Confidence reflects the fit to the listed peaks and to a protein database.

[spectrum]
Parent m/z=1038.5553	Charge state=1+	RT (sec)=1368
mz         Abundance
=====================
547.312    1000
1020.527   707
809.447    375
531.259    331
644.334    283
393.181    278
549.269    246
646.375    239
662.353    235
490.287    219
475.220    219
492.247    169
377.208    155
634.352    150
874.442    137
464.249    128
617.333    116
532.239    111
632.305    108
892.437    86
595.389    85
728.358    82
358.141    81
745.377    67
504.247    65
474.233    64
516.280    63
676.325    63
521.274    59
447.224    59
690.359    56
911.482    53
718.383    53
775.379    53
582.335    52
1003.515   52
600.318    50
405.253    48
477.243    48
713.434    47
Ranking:
- QTYVGITEK | very high
Elemental formula: C46H75N11O16
Calculated mass: 1037.5393 Da
Precursor error: +8.4 ppm
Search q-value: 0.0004
Organism: Homo sapiens
Measured neutral mass: 1037.548 Da
Order taken from the database: Q1-T2, T7-E8
Labelled peaks: 377.208 y3 | 393.181 b3 | 464.249 a4 | 474.233 b4-H2O | 475.220 b4-NH3 | 490.287 y4 | 492.247 b4 | 521.274 a5 | 531.259 b5-H2O | 532.239 b5-NH3 | 547.312 y5 | 549.269 b5 | 634.352 a6 | 644.334 b6-H2O | 646.375 y6 | 662.353 b6 | 745.377 b7-H2O | 809.447 y7 | 874.442 b8-H2O | 892.437 b8 | 1020.527 parent-H2O

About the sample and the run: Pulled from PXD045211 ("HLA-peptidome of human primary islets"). The analysed material came from Homo sapiens. Sample details: material: pancreatic islets; clinical group: non-diabetic donor; treatment: none (untreated); extract: HLA class I-bound peptides (W6/32 immunoprecipitation). No digest: the peptides were measured without adding a protease. Instrument = timsTOF SCP.